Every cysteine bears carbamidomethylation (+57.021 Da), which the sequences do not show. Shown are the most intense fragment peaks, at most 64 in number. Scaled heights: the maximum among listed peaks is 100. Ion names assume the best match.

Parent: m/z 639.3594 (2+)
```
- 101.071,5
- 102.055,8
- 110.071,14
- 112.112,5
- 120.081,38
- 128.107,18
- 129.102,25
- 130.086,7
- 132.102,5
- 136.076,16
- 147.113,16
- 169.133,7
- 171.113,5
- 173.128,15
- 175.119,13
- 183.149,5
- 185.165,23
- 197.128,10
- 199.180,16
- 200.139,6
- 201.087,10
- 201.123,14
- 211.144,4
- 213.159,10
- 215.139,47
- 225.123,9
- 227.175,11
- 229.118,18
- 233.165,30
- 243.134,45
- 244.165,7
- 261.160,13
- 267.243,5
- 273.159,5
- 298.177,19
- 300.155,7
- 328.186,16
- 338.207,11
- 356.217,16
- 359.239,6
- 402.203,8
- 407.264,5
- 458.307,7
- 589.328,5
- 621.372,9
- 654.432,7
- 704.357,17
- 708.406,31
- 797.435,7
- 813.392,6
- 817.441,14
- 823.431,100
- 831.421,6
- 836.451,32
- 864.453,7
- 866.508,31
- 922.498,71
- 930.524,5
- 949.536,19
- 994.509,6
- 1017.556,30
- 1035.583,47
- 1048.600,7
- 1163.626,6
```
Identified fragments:
- a(1), 102.055
- Imm-Y, 136.076
- internal VA, 171.113
- y(1), 175.119
- internal LV-CO, 185.165
- internal LL-CO, 199.180
- internal LV, 213.159
- a(2), 215.139
- b(2)-H2O, 225.123
- internal LL, 227.175
- b(2), 243.134
- internal LVD, 328.186
- b(3)-H2O, 338.207
- b(3), 356.217
- y(3), 359.239
- y(4), 458.307
- y(5), 621.372
- y(6), 708.406
- y(7), 823.431
- y(8), 922.498
- y(9), 1035.583
Ranked matches:
- ELLVDSYVALR (confidence 99%)
Modified residues: none; Chemical formula: C58H96N14O18; Mass error: +1.2 ppm; Intensity explained: 50%; Bonds covered: 8 of 10; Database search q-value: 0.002; From protein: DNA replication licensing factor MCM6 (LOC107805416, A0A1S4B7U0); Position in protein: 592-602; Stretches of unproven order: E1-L2, A9-L10

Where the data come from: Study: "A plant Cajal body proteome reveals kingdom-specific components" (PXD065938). The sample comes from Nicotiana benthamiana. The study isolates plant Cajal bodies from Nicotiana benthamiana leaves by fluorescence-activated nuclei and particle sorting of coilin-GFP-labelled particles and profiles them by label-free proteomics against nuclear input and negative-control samples. TurboID proximity labelling with Cajal body proteins as baits, against free TurboID, complements the isolated proteome. The deposited runs are search-engine peak list partitions, each pooling spectra from all samples of one experiment. The sample: material: leaf nuclear fractions and isolated Cajal bodies; extract: fluorescence-activated sorted nuclei and particles, crosslink reversed; method: label-free, Orbitrap Exploris 480, top20 HCD; pooled peak list. enzyme=trypsin. Charge deconvolution was applied to those fragments whose charge was readable.